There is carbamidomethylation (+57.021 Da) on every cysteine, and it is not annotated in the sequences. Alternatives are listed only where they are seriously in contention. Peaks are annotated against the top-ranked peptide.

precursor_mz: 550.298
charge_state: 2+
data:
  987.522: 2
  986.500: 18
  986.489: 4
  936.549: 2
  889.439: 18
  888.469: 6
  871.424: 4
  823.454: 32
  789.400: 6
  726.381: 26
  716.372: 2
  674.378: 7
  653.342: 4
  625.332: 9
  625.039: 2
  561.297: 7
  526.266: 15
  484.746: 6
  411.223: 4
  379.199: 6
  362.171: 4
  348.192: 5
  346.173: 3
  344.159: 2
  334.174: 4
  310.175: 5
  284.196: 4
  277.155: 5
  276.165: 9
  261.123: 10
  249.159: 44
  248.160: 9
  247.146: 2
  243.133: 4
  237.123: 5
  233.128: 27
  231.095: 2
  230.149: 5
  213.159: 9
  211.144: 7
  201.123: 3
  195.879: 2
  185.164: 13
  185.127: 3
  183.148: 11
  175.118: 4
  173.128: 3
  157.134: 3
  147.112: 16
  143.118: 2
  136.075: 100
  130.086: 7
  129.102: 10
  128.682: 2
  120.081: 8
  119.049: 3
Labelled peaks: 147.112 y1 +K, 248.160 y2 +T, 379.199 y3 +M, 526.266 y4 +F, 625.332 y5 +V, 726.381 y6 +T, 889.439 y7 +Y, 986.500 y8 +P, 211.144 b2 +LP, 129.102 y1-H2O, 130.086 y1-NH3, 230.149 y2-H2O, 362.171 y3-NH3, 871.424 y7-H2O, 484.746 y8-H2O++, 183.148 a2, 173.128 int(TV-CO), 201.123 int(TV), 233.128 int(PY-CO), 261.123 int(PY), 348.192 int(TVF), 120.081 imm(F), 136.075 imm(Y)
Best candidate: LPYTVFMTK [firm]
Formula: C53H82N10O13S | Share of listed intensity explained: 61% | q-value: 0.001

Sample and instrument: Enzyme: trypsin. Mass spectrometer used: Q Exactive. Note that fragments of known charge are reported as if singly charged.